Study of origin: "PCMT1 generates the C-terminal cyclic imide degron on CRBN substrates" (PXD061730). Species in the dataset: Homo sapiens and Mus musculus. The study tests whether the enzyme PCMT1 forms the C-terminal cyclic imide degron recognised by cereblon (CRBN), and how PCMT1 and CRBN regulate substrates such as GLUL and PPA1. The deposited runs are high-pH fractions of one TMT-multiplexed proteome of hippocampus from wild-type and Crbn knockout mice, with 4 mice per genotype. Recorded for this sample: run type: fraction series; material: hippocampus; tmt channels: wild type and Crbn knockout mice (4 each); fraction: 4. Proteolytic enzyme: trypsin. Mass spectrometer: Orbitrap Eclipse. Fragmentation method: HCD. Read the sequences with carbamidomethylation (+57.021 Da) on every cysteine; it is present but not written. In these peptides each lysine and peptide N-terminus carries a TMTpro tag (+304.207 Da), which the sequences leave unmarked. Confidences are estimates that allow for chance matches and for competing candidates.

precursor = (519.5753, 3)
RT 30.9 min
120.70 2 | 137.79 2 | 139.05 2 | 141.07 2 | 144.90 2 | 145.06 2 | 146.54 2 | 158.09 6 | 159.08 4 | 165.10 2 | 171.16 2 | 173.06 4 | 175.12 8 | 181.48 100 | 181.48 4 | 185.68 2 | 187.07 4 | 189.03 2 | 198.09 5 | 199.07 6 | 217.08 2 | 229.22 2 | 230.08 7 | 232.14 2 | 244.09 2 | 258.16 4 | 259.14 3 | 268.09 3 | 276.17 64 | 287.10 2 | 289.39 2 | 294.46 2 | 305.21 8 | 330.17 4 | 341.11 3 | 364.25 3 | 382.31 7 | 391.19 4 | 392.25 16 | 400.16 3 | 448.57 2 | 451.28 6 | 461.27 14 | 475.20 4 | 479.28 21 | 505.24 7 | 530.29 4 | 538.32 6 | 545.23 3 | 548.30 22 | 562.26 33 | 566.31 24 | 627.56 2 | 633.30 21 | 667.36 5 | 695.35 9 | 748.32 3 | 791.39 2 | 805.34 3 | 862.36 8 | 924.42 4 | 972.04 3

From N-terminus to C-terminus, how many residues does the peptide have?
A total of 13 residues.

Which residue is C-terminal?
Arginine [R].

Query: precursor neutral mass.
1555.704 Da. Working: subtract the proton mass 1.00728 from the m/z, then multiply by 3.

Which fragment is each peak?
y1 +R (175.12), y2 +T (276.17), y3 +D (391.19), y4 +N (505.24), y5 +G (562.26), y6 +A (633.30), y7 +D (748.32), y8 +G (805.34), y9 +G (862.36), b1 +S (392.25), b2 +S (479.28), b3 +S (566.31), b4 +E (695.35), b7 +GGD (924.42), y1-NH3 (158.09), y2-H2O (258.16), y2-NH3 (259.14), y5-NH3 (545.23), b2-H2O (461.27), b3-H2O (548.30), b6-H2O (791.39), a1 (364.25), a2 (451.28), a3 (538.32), a4 (667.36), internal GD-CO (145.06), internal EG-CO (159.08), internal GD (173.06), internal EG (187.07), internal SE-H2O (199.07), internal SE (217.08), internal ND (230.08), internal EGG (244.09), internal GND (287.10), cleaved tag (305.21)

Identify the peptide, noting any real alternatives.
{"SSSEGGDAGNDTR": "99%"}

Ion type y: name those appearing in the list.
y1, y2, y3, y4, y5, y6, y7, y8 and y9.

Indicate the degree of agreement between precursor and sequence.
Referenced to the computed m/z of 519.5751, the error is +0.4 ppm.

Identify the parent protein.
Hepatoma-derived growth factor-related protein 3 (HDGFL3, Q9Y3E1, Homo sapiens), residues 178 to 190 (shared; other genes: 1).